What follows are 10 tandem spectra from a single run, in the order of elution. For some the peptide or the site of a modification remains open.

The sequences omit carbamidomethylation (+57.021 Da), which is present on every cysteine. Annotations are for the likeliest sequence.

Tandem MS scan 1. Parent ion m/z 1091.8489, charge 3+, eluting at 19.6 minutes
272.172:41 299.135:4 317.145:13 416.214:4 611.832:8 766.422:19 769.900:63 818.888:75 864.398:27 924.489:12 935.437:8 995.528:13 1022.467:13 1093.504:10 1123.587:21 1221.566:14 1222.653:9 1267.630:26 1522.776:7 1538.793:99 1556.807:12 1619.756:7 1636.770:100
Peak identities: no ion series assigned
First choice: unidentified

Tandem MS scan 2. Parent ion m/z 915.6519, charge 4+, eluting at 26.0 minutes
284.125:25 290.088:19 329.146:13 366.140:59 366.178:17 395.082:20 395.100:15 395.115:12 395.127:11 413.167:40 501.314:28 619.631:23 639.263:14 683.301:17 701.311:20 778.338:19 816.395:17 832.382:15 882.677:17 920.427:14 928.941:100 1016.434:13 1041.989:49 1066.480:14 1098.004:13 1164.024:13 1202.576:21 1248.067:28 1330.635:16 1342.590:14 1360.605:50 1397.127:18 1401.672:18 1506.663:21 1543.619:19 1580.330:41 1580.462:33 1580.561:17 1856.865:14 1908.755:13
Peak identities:
y4+: 501.314
y10+: 1202.576
y11+ +Q: 1330.635
y12+ +A: 1401.672
y17+: 1856.865
y17++: 928.941
y17+++: 619.631
y19++ +PE: 1041.989
y21++ +DE: 1164.024
y23++ +PA: 1248.067
y23+++: 832.382
b3+ +AQE: 329.146
b7+: 701.311
y17-NH3++: 920.427
y20-NH3++: 1098.004
b4-NH3+: 413.167
b7-H2O+: 683.301
b11-H3PO4+: 1066.480
internal PAD: 284.125
internal PADEPE: 639.263
First choice: AQETEAAPS[Phospho]QAPADEPEPESAAAQSQENQDTRPK isolated at M+1
Posterior probability: 80%
Competing matches: AQET[Phospho]EAAPSQAPADEPEPESAAAQSQENQDTRPK isolated at M+1 (5%)
Protein match: Melanoma-associated antigen D2 (MAGED2, Q9UNF1)

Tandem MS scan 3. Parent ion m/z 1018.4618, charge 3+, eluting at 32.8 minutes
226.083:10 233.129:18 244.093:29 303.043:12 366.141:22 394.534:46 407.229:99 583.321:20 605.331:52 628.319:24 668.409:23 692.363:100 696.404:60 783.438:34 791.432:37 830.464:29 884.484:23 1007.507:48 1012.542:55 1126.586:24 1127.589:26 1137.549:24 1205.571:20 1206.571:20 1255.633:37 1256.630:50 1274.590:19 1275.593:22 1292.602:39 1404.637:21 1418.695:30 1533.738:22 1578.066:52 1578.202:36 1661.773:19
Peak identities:
y3+ +PYK: 407.229
y5+ +PT: 605.331
y6+ +S: 692.363
y7+ +V: 791.432
y9+ +SE: 1007.507
b5+: 583.321
b6+ +L: 696.404
b7+ +S: 783.438
b8+ +T: 884.484
b9+ +Q: 1012.542
b10+ +N: 1126.586
b11+ +E: 1255.633
b11++: 628.319
b12+ +Y: 1418.695
b14+ +NE: 1661.773
y11-H3PO4+: 1205.571
y12-H3PO4+: 1292.602
a6+: 668.409
internal NE-H2O: 226.083
internal NE: 244.093
b10+ iso1: 1127.589
y11-H3PO4+ iso1: 1206.571
b11+ iso1: 1256.630
First choice: LREPSLSTQNEYNESS[Phospho]ESEVSPTPYK isolated at M+2
Posterior probability: 90%
Calculated monoisotopic mass: 3050.3394 Da
Protein match: Zinc finger protein basonuclin-2 (BNC2, Q6ZN30)

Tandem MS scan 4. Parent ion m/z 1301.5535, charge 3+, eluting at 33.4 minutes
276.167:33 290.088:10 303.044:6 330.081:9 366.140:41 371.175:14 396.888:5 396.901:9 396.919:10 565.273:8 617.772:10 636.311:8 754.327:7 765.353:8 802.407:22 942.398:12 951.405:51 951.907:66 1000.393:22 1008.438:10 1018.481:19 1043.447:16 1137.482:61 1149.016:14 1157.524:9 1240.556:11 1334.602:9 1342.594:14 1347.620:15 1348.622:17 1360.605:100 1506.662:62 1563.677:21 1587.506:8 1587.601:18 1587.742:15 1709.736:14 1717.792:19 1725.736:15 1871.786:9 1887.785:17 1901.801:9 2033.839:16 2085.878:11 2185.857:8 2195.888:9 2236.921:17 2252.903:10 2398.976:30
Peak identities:
y2+ +TR: 276.167
y7+: 802.407
y9+ +SE: 1018.481
y18++: 1000.393
b6+: 565.273
b7+ +A: 636.311
b8+ +E: 765.353
b10+ +NE: 1008.438
b11+ +E: 1137.482
b12++ +P: 617.772
b13+ +L: 1347.620
b14++ +C: 754.327
b16+ +PL: 1717.792
y18-H3PO4+: 1901.801
y18-H3PO4++: 951.405
y20-H3PO4+: 2085.878
y20-H3PO4++: 1043.447
internal PLC: 371.175
y18-H3PO4++ iso1: 951.907
b13+ iso1: 1348.622
First choice: AGADIHAENEEPLCPLPSPPTSDSDS[Phospho]DSEGPEKDTR isolated at M+2
Posterior probability: 30%
Competing matches: AGADIHAENEEPLCPLPSPPTSDS[Phospho]DSDSEGPEKDTR isolated at M+2 (25%); AGADIHAENEEPLCPLPSPPTS[Phospho]DSDSDSEGPEKDTR isolated at M+2 (25%); AGADIHAENEEPLCPLPSPPT[Phospho]SDSDSDSEGPEKDTR isolated at M+2 (10%)
Protein match: Nuclear factor NF-kappa-B p100 subunit (NFKB2, Q00653)

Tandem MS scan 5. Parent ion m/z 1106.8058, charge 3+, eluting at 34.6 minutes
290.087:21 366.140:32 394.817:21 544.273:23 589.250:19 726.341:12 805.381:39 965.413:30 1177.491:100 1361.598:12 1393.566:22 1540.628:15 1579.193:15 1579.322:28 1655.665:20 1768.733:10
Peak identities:
y8+: 805.381
y9+ +C: 965.413
y11+ +PD: 1177.491
y11++: 589.250
y13+ +SE: 1393.566
y14+ +F: 1540.628
y15+ +D: 1655.665
y16+ +L: 1768.733
b5+: 544.273
b13-H3PO4++: 726.341
First choice: KKDGDPDS[Phospho]QEQQLLDFSEPDCPSSSANSR isolated at M+1
Posterior probability: 90%
Calculated monoisotopic mass: 3316.3827 Da
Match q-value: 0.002
Protein match: Transcription factor E2F7 (E2F7, Q96AV8)

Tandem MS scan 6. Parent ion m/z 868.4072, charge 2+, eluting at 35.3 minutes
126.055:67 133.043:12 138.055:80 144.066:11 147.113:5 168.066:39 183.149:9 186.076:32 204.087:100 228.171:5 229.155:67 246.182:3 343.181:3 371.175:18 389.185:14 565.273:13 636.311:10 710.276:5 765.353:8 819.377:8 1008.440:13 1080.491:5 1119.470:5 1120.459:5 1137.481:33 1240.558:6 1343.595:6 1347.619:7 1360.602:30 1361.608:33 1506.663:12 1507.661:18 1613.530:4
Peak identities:
y2+ +PL: 229.155
y3+ +C: 389.185
b6+: 565.273
b7+ +A: 636.311
b8+ +E: 765.353
b10+ +NE: 1008.440
b11+ +E: 1137.481
b13+ +PL: 1347.619
b14+ +C: 1507.661
y3-H2O+: 371.175
b11-H2O+: 1119.470
b11-NH3+: 1120.459
Imm-C(cam): 133.043
First choice: AGADIHAENEEPLCPL
Posterior probability: 90%
Calculated monoisotopic mass: 1734.7883 Da
Error: +6.6 ppm
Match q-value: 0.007
Protein match: Nuclear factor NF-kappa-B p100 subunit (NFKB2, Q00653)

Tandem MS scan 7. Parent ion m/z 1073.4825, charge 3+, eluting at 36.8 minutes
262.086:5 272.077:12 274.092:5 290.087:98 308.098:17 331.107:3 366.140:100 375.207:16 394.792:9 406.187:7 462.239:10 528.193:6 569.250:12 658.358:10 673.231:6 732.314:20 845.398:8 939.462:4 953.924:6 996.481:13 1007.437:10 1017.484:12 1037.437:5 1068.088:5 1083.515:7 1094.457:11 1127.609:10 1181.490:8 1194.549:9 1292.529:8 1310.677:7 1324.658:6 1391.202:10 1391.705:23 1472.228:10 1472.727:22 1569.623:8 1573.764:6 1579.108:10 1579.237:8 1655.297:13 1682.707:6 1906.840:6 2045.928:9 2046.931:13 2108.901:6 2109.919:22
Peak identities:
y3+ +PMK: 375.207
y4+ +S: 462.239
y6+ +PV: 658.358
y9+ +PDS[Phospho]: 1037.437
y11+ +SG: 1181.490
b9+: 1007.437
b10+ +S: 1094.457
b15+: 1569.623
b16+ +I: 1682.707
y9-H3PO4+: 939.462
y10-H3PO4+: 996.481
y11-H3PO4+: 1083.515
y13-H3PO4+: 1324.658
b12-H2O+: 1292.529
First choice: STMESKDEVSDTDSGIILQSGPDS[Phospho]PVSPMK isolated at M+1
Posterior probability: 90%
Calculated monoisotopic mass: 3216.4091 Da
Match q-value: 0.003
Protein match: Innate immunity activator protein (INAVA, Q3KP66)

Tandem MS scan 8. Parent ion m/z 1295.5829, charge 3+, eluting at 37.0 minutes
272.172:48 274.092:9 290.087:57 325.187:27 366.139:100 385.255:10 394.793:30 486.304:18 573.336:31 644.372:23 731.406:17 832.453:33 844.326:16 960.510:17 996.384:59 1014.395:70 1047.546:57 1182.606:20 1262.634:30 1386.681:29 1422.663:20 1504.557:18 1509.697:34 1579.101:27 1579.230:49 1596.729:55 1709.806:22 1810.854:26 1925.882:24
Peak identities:
y2+ +PR: 272.172
y3+ +L: 385.255
y4+ +T: 486.304
y5+ +S: 573.336
y6+ +A: 644.372
y7+ +S: 731.406
y8+ +T: 832.453
y9+ +Q: 960.510
y10+ +S: 1047.546
y12+ +SQ: 1262.634
y13+ +C: 1422.663
y14+ +S: 1509.697
y15+ +S: 1596.729
y16+ +L: 1709.806
y17+ +T: 1810.854
y18+ +D: 1925.882
y26++: 1386.681
b8+: 844.326
b10-H3PO4+: 1014.395
internal PLN: 325.187
First choice: GSVSHSECST[Phospho]PPQSPLNIDTLSSCSQSQTSASTLPR isolated at M+1
Posterior probability: 45%
Competing matches: GSVSHSECSTPPQS[Phospho]PLNIDTLSSCSQSQTSASTLPR isolated at M+1 (25%); GSVSHSECS[Phospho]TPPQSPLNIDTLSSCSQSQTSASTLPR isolated at M+1 (20%)
Protein match: Disks large homolog 5 (DLG5, Q8TDM6)

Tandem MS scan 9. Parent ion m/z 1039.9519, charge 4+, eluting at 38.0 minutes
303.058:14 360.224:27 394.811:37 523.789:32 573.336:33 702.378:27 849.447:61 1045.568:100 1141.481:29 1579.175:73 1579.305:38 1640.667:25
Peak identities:
y3+ +NVK: 360.224
y5+ +NV: 573.336
y6+ +E: 702.378
y7+ +F: 849.447
y9+ +PV: 1045.568
b13+: 1640.667
b21-NH3++: 1141.481
First choice: EEPWDHTEKTEEEPVSGSSGSWDQS[Phospho]SQPVFENVNVK isolated at M+2
Posterior probability: 15%
Competing matches: EEPWDHTEKTEEEPVSGSSGSWDQSS[Phospho]QPVFENVNVK isolated at M+2 (10%); EEPWDHTEKTEEEPVS[Phospho]GSSGSWDQSSQPVFENVNVK isolated at M+2 (10%); EEPWDHTEKTEEEPVSGSSGS[Phospho]WDQSSQPVFENVNVK isolated at M+2 (10%)

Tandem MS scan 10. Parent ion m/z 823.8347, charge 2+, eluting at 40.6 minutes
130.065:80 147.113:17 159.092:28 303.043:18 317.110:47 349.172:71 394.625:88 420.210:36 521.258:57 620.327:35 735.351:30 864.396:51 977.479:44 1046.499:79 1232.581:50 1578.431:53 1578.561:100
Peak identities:
y1+ +K: 147.113
y3+ +SD: 349.172
y4+ +A: 420.210
y5+ +T: 521.258
y6+ +V: 620.327
y7+ +D: 735.351
y8+ +E: 864.396
y9+ +L: 977.479
y10-H3PO4+: 1046.499
y11-H3PO4+: 1232.581
Imm-W: 159.092
First choice: SNNWS[Phospho]LEDVTASDK isolated at M+1
Posterior probability: 75%
Competing matches: S[Phospho]NN[Deamidated]WSLEDVTASDK (10%); S[Phospho]N[Deamidated]NWSLEDVTASDK (5%)
Protein match: Maternal embryonic leucine zipper kinase (MELK, Q14680)

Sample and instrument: Taxon: Homo sapiens. Sample conditions: strain: U2OS; material: cells; genotype: stable HA-RelA expression; treatment: etoposide; dose: 50 µM; time: 30 min; medium: DMEM with 10% FBS; extract: anti-HA RelA immunoprecipitation, TiO2 phosphopeptide enrichment. Digestion protease: trypsin. The spectra come from Q Exactive HF, and fragmentation was by HCD.